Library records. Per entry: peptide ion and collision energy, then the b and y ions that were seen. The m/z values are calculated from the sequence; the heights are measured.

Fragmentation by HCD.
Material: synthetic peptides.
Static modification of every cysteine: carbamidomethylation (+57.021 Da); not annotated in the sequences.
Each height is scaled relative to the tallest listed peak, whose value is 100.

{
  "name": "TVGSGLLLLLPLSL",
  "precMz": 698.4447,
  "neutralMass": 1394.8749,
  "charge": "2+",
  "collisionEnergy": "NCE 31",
  "mzs": [132.102, 201.123, 219.134, 258.145, 332.218, 429.271, 515.282, 542.355, 628.366, 655.439, 741.451, 768.523, 854.535, 967.619, 1064.671],
  "intensities": [15, 23, 52, 3, 4, 100, 3, 26, 6, 4, 16, 4, 18, 9, 2],
  "annotation": ["y1", "b2", "y2", "b3", "y3", "y4", "b6", "y5", "b7", "y6", "b8", "y7", "b9", "b10", "b11"]
}

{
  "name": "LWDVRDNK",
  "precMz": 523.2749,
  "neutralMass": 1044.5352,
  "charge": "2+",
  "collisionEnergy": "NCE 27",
  "mzs": [147.113, 261.156, 300.171, 316.180, 373.693, 376.183, 415.198, 450.222, 466.733, 514.266, 532.284, 631.352, 670.367, 746.379, 785.394, 899.437, 932.458],
  "intensities": [12, 46, 31, 3, 5, 2, 13, 2, 43, 18, 6, 28, 2, 100, 49, 7, 23],
  "annotation": ["y1", "y2", "b2", "y5^2", "y6^2", "y3", "b3", "b7^2", "y7^2", "b4", "y4", "y5", "b5", "y6", "b6", "b7", "y7"]
}

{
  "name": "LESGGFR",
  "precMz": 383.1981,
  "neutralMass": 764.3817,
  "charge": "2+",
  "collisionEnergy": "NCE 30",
  "mzs": [175.119, 243.134, 379.209, 436.230, 523.262, 652.305],
  "intensities": [17, 17, 3, 12, 100, 33],
  "annotation": ["y1", "b2", "y3", "y4", "y5", "y6"]
}